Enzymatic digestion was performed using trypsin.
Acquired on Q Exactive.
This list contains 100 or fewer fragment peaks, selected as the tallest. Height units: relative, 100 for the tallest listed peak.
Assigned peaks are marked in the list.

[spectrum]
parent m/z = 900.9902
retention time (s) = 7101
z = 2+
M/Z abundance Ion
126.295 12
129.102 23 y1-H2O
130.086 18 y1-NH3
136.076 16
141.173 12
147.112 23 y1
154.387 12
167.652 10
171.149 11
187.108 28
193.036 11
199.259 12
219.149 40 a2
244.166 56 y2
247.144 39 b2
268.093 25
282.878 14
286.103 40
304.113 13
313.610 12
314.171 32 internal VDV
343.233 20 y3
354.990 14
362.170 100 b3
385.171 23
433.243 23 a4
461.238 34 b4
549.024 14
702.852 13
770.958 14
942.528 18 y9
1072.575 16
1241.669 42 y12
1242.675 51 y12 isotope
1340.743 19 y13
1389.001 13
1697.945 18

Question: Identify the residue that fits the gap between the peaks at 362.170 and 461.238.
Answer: Observed difference: 99.068. Matching residue: valine (V). Residue mass: 99.068.

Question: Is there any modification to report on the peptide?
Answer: No, nothing to report.

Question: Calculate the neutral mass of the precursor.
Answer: M = (m/z − 1.00728) × 2 = 1799.966 Da.

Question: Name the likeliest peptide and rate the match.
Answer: {"FVDVVGLESEQLAAVPK": "almost certain"}

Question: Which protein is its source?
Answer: Ubiquitin carboxyl-terminal hydrolase (UCHL1, A0A671YXK2), residues 28 to 44.

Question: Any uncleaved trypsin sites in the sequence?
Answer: No site was missed.

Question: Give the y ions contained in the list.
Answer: y1, y2, y3, y9, y12 and y13.